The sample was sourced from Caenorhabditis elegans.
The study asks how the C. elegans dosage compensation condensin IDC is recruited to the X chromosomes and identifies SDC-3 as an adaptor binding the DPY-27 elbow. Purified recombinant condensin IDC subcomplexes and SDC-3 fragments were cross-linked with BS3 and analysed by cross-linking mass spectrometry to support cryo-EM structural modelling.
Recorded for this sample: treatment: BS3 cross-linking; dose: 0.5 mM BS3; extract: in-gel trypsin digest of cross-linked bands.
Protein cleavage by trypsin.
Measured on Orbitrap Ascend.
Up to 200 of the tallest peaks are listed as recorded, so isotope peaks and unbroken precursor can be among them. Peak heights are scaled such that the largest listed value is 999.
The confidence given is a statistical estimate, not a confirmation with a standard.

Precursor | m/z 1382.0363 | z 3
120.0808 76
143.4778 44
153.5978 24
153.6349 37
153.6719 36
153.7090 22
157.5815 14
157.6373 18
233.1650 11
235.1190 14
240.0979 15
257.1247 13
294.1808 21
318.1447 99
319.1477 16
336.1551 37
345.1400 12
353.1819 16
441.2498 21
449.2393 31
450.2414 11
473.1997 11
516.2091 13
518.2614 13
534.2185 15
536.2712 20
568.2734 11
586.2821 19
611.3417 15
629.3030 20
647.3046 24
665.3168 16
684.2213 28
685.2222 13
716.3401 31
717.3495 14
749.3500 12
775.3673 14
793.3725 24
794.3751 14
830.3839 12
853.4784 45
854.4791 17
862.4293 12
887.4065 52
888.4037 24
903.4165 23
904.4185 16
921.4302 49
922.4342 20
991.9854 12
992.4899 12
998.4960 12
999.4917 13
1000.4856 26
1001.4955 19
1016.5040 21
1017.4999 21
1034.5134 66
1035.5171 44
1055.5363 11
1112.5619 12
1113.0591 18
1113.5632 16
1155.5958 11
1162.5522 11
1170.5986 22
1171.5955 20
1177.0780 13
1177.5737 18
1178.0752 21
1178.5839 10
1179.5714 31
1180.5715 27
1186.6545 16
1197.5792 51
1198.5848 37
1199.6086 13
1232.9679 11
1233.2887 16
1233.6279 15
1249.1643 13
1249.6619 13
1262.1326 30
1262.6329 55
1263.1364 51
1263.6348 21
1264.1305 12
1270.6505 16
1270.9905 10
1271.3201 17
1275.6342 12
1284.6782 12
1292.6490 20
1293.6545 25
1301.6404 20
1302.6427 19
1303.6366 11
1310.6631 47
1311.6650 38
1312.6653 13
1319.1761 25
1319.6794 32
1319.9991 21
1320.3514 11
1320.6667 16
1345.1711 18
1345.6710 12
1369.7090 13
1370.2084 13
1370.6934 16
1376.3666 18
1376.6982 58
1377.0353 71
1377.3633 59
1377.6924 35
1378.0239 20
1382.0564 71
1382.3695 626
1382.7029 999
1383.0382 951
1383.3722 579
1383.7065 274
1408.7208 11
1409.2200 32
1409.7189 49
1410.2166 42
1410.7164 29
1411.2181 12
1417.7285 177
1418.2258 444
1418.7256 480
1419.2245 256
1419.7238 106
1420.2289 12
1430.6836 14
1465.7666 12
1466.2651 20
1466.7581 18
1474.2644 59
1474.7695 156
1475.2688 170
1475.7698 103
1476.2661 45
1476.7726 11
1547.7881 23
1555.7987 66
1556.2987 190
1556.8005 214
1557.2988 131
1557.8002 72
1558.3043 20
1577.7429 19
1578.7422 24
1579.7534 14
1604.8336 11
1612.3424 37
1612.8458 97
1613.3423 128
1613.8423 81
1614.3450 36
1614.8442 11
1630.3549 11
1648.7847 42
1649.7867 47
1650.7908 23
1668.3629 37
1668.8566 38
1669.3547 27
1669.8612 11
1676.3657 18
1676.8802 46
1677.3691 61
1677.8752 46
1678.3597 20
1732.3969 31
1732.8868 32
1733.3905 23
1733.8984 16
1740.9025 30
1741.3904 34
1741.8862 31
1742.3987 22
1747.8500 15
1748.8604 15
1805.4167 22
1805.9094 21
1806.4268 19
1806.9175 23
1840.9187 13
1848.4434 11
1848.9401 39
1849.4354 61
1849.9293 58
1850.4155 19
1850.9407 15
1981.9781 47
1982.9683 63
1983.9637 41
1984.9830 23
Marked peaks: Imm-F (120.0808); PH internal (235.1190); QQ internal (257.1247); y2 (294.1808); b3-H2O (318.1447); b3-H2O isotope (319.1477); b3 (336.1551); SEQ internal (345.1400); y3 (441.2498); b4 (449.2393); b4 isotope (450.2414); SEQQ internal (473.1997); b5-H2O (518.2614); b5 (536.2712); PTLGIE internal (611.3417); b6-H2O (647.3046); b6 (665.3168); y6 (716.3401); y6 isotope (717.3495); b7-H2O (775.3673); b7 (793.3725); b7 isotope (794.3751); y7 (830.3839); y8 (887.4065); y8 isotope (888.4037); b8-H2O (903.4165); b8-H2O isotope (904.4185); b8 (921.4302); b8 isotope (922.4342); y9 (1000.4856); y9 isotope (1001.4955); b9-H2O (1016.5040); b9-H2O isotope (1017.4999); b9 (1034.5134); b9 isotope (1035.5171); y19++ (1055.5363); y20++ (1112.5619); y20++ isotope (1113.0591); y20++ 2nd isotope (1113.5632); y11 (1170.5986); y11 isotope (1171.5955); y21++ (1177.0780); y21++ isotope (1177.5737); y21++ 2nd isotope (1178.0752); y21++ 3rd isotope (1178.5839); b10-H2O (1179.5714); b10-H2O isotope (1180.5715); b10 (1197.5792); b10 isotope (1198.5848); y23++ (1262.1326); y23++ isotope (1262.6329); y23++ 2nd isotope (1263.1364); y23++ 3rd isotope (1263.6348); b11-H2O (1292.6490); b11-H2O isotope (1293.6545); y12 (1301.6404); y12 isotope (1302.6427); y12 2nd isotope (1303.6366); b11 (1310.6631); b11 isotope (1311.6650); b11 2nd isotope (1312.6653); p-NH3+++ (1376.3666); p-NH3+++ isotope (1376.6982); p-NH3+++ 2nd isotope (1377.0353); p-NH3+++ 3rd isotope (1377.3633); y26-H2O++ (1408.7208); y26-NH3++ (1409.2200); y26-NH3++ isotope (1409.7189); y26-NH3++ 2nd isotope (1410.2166); y26-NH3++ 3rd isotope (1410.7164); y26++ (1417.7285); y26++ isotope (1418.2258); y26++ 2nd isotope (1418.7256); y26++ 3rd isotope (1419.2245); y13 (1430.6836); y27++ (1474.2644); y27++ isotope (1474.7695); y27++ 2nd isotope (1475.2688); y27++ 3rd isotope (1475.7698); y28++ (1555.7987); y28++ isotope (1556.2987); y28++ 2nd isotope (1556.8005); y28++ 3rd isotope (1557.2988); y14 (1577.7429); y14 isotope (1578.7422); y14 2nd isotope (1579.7534); b14-NH3 (1604.8336); y29++ (1612.3424); y29++ isotope (1612.8458); y29++ 2nd isotope (1613.3423); y29++ 3rd isotope (1613.8423); y15 (1648.7847); y15 isotope (1649.7867); y15 2nd isotope (1650.7908); y30++ (1676.3657); y30++ isotope (1676.8802); y30++ 2nd isotope (1677.3691); y30++ 3rd isotope (1677.8752); y16 (1747.8500); y16 isotope (1748.8604); y33++ (1848.4434); y33++ isotope (1848.9401); y33++ 2nd isotope (1849.4354); y33++ 3rd isotope (1849.9293); y18 (1981.9781); y18 isotope (1982.9683); y18 2nd isotope (1983.9637); y18 3rd isotope (1984.9830)
Best match: STFLSEQQLYLPTLGIENKPHVAFEMGLLGNSGMFFK [firm]
Mods: none | Molecular formula: C191H291N45O54S2 | Monoisotopic mass: 4143.0849 Da | Intensity explained: 51% | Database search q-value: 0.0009 | Protein: Condensin complex subunit dpy-26 (dpy-26, G5EGE9) | Location: 819-855 | Protein's organism: Caenorhabditis elegans